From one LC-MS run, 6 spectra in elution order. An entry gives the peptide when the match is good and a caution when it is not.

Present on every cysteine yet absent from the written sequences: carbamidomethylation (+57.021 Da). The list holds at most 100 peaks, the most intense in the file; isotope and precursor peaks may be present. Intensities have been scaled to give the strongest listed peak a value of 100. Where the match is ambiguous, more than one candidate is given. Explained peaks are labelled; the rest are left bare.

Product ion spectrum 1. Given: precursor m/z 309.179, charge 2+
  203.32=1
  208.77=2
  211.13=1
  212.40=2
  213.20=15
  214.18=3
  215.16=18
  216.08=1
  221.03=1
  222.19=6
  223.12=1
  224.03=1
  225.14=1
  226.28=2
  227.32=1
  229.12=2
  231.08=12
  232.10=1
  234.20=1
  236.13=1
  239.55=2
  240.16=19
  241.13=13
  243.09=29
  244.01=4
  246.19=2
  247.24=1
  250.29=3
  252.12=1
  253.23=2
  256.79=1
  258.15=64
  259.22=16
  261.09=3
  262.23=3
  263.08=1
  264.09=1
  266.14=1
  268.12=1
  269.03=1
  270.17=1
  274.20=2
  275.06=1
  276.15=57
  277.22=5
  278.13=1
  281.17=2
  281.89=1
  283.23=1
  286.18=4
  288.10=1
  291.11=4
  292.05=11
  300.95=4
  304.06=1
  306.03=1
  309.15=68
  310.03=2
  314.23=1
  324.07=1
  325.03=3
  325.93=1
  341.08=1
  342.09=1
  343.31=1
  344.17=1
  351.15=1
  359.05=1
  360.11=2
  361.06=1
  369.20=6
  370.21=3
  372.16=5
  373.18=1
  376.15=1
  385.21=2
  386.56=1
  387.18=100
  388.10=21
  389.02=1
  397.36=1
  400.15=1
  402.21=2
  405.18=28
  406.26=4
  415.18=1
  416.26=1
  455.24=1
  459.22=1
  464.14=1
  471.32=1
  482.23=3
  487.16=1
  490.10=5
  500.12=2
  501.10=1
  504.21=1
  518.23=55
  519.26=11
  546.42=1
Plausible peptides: none found
Precursor neutral mass: 616.343 Da

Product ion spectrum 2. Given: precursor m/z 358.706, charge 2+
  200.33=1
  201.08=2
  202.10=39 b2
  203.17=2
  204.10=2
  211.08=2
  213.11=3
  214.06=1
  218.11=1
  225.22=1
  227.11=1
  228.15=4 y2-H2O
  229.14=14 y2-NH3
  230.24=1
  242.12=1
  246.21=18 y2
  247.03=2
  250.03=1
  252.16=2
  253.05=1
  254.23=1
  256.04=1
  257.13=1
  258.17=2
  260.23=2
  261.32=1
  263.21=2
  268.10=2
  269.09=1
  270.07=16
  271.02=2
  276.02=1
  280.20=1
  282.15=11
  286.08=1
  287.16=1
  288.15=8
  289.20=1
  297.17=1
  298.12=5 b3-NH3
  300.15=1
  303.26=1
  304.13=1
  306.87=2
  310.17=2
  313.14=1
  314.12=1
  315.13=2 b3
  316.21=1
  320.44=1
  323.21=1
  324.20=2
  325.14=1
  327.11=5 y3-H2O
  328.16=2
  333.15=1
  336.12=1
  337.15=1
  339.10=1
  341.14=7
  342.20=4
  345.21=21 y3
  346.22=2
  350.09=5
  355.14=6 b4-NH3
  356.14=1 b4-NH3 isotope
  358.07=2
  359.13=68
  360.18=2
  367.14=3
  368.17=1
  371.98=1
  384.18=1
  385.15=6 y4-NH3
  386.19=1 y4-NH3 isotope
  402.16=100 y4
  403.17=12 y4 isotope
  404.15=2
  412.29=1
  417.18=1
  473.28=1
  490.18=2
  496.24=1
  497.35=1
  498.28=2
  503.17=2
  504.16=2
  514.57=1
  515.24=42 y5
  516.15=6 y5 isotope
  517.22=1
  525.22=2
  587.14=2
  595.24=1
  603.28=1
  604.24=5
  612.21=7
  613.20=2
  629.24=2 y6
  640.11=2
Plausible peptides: {"SNIGVAR": 0.85, "something unlisted": 0.15}
PTMs: none | Theoretical neutral mass: 715.3977 Da | Explained intensity: 55% | Organism: Bacillus subtilis | Precursor neutral mass: 715.397 Da | Order not shown by the fragments: A6-R7

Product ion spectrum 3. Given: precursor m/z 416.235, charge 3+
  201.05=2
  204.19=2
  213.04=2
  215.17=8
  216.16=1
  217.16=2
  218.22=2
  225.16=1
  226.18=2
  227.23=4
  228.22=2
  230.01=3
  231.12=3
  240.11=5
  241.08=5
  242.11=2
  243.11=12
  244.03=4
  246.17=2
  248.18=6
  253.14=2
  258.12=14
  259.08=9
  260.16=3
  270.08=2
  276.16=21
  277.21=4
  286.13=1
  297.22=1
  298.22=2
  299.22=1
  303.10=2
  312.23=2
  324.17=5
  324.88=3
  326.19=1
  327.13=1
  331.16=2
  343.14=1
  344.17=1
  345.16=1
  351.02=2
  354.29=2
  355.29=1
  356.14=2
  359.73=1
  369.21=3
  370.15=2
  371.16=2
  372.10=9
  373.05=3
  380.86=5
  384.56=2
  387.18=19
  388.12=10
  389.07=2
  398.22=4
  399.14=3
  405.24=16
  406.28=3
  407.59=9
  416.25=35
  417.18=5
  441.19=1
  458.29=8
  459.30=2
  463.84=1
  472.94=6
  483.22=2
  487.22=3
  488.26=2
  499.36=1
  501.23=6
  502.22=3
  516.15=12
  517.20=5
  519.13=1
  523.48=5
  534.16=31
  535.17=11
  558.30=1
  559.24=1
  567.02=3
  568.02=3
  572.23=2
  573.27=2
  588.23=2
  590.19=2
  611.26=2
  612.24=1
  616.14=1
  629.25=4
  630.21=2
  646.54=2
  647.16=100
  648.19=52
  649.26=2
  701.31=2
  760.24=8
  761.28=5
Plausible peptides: unassigned
Precursor neutral mass: 1245.683 Da

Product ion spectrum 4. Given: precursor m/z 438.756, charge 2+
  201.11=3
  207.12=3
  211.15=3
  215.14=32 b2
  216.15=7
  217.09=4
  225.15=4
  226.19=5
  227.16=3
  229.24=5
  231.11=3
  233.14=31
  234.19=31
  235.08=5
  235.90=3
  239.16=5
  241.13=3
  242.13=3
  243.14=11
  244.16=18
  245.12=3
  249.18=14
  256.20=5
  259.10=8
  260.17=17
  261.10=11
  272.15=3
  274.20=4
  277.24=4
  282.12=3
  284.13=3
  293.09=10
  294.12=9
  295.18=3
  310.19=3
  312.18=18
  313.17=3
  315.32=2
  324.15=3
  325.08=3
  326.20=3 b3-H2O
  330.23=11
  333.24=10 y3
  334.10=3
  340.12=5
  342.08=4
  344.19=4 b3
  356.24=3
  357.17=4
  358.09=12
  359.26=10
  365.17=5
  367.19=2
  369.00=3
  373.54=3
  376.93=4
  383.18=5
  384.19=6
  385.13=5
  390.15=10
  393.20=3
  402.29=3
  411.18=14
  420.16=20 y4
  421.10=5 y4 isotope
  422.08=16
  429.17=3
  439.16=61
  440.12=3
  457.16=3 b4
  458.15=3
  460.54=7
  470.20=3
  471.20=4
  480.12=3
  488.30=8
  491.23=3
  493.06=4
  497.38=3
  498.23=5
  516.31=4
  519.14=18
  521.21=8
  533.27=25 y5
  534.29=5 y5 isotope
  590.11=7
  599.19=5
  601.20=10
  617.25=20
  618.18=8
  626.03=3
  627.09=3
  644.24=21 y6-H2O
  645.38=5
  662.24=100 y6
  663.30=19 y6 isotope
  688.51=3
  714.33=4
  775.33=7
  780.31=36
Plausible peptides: {"TIELSVSK": 0.95}
PTMs: none | Theoretical neutral mass: 875.4964 Da | Explained intensity: 27% | Organism: Bacillus subtilis | Precursor neutral mass: 875.497 Da | Order not shown by the fragments: T1-I2, V6-K8

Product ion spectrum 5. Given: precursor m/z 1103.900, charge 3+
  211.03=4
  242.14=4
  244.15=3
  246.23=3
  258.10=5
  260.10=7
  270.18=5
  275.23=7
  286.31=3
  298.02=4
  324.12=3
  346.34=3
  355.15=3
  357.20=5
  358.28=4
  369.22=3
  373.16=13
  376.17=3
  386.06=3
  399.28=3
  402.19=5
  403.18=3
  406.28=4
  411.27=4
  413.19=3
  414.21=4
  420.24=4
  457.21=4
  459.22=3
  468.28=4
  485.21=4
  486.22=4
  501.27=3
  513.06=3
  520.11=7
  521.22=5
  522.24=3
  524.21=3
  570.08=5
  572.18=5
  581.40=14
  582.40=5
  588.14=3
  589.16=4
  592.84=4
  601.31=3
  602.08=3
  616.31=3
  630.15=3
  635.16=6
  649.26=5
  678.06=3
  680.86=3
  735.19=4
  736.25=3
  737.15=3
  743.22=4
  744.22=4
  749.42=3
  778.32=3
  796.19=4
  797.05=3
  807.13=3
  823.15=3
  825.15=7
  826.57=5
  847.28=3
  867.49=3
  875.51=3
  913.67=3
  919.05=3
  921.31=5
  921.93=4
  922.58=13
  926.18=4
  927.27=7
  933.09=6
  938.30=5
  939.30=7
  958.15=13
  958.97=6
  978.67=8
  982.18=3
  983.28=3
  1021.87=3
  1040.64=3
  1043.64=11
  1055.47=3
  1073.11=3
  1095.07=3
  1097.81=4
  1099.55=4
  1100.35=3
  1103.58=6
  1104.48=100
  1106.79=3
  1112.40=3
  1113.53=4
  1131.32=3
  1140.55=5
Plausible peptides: no peptide assigned
Precursor neutral mass: 3308.678 Da

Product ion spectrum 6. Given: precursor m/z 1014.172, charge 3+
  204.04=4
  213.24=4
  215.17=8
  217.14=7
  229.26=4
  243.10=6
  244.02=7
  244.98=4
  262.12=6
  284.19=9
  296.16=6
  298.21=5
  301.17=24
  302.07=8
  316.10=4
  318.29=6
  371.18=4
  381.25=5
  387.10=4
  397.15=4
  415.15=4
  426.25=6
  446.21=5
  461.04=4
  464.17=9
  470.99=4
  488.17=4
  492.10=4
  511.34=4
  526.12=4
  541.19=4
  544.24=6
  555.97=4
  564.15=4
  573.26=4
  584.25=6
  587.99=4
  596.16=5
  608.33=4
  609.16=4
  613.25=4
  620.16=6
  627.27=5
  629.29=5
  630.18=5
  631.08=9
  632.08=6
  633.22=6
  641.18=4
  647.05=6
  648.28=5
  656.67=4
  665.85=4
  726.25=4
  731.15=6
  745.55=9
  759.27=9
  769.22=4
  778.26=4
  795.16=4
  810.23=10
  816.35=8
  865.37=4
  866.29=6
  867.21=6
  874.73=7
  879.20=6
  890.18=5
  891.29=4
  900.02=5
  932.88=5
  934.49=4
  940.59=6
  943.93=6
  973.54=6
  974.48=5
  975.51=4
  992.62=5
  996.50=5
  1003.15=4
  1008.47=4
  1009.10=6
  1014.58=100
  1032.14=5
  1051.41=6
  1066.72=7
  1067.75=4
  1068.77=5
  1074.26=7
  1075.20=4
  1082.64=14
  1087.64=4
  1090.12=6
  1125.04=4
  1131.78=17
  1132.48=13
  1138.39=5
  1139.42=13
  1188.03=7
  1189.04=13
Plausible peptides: none found
Precursor neutral mass: 3039.494 Da

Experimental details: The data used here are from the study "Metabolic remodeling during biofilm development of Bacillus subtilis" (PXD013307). organism=Bacillus subtilis subsp. subtilis NCIB 3610 = ATCC 6051 = DSM 10. The sample: strain: NCIB 3610; material: pellicle biofilm cells; time: 28 h. enzyme=trypsin. The method of fragmentation was HCD. MS2 resolution: low (0.5 m/z tolerance).